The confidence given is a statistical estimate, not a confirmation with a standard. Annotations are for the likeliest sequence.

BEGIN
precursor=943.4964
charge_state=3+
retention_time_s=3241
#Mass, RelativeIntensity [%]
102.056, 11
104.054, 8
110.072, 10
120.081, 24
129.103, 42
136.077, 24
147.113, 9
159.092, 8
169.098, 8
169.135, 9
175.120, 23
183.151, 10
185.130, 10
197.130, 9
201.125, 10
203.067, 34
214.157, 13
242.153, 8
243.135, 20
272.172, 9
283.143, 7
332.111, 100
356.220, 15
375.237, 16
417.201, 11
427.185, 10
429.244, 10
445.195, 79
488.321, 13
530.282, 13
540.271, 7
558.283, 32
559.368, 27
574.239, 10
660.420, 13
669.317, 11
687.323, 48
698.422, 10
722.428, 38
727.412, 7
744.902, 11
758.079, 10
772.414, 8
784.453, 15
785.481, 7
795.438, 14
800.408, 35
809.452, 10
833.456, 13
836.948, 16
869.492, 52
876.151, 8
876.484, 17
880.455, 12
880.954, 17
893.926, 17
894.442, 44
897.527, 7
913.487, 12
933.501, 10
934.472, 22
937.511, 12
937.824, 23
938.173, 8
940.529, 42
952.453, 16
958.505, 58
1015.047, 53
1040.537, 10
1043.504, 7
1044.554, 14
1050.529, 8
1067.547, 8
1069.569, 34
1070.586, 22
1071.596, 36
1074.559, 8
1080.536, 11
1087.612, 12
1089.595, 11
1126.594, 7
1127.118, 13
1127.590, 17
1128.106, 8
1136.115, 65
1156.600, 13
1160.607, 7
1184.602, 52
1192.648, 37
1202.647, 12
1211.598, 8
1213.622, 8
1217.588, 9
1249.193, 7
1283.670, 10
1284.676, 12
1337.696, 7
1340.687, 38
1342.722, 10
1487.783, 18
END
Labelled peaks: 175.120 = y1 | 375.237 = y3 | 488.321 = y4 | 722.428 = y6 | 869.492 = y7 | 940.529 = y8 | 1069.569 = y9 | 1184.602 = y10 | 1283.670 = y11 | 1340.687 = y12 | 836.948 = y15 2+ | 958.505 = y17 2+ | 1015.047 = y18 2+ | 1071.596 = y19 2+ | 1136.115 = y20 2+ | 1192.648 = y21 2+ | 1249.193 = y22 2+ | 876.151 = y23 3+ | 203.067 = b2 | 332.111 = b3 | 445.195 = b4 | 558.283 = b5 | 687.323 = b6 | 800.408 = b7 | 913.487 = b8 | 1213.622 = b11 | 744.902 = b13 2+ | 880.455 = b16 2+ | 1127.118 = y20-H2O 2+ | 1127.590 = y20-NH3 2+ | 427.185 = b4-H2O | 540.271 = b5-H2O | 669.317 = b6-H2O | 417.201 = a4 | 530.282 = a5 | 772.414 = a7 | 937.824 = precursor-NH3 3+ | 185.130 = internal AL | 201.125 = internal LS | 243.135 = internal EL | 356.220 = internal ELL | 102.056 = imm(E) | 120.081 = imm(F) | 136.077 = imm(Y) | 876.484 = y23 3+ 13C | 880.954 = b16 2+ 13C | 1284.676 = y11 13C
Proposed sequence: SDELLEIIKDGKFGVDEAFYALSIR, probability 99%
Molecular formula: C129H202N30O41; Theoretical neutral mass: 2827.4644 Da; Precursor mass error: +1.1 ppm; Protein: HEAT repeat protein (MMP1033, Q6LYF8); Protein positions: 723-747; Measured neutral mass: 2827.467 Da; Residues the ladder does not order: S1-D2, K9-D10, K12-F13, Y20-A21, S23-I24

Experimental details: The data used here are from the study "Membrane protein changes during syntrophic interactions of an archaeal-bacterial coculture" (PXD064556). Species listed for the study: Nitratidesulfovibrio vulgaris str. Hildenborough and Methanococcus maripaludis S2. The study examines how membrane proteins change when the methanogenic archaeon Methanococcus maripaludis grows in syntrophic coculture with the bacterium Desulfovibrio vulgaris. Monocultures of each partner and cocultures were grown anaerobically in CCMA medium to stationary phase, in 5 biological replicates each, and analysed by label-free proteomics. Recorded for this sample: material: whole cells; medium: CCMA medium, anaerobic, 37 °C; time: stationary phase. The proteins had been digested by trypsin. Fragmentation was carried out by HCD, with Orbitrap Exploris 480 as the instrument.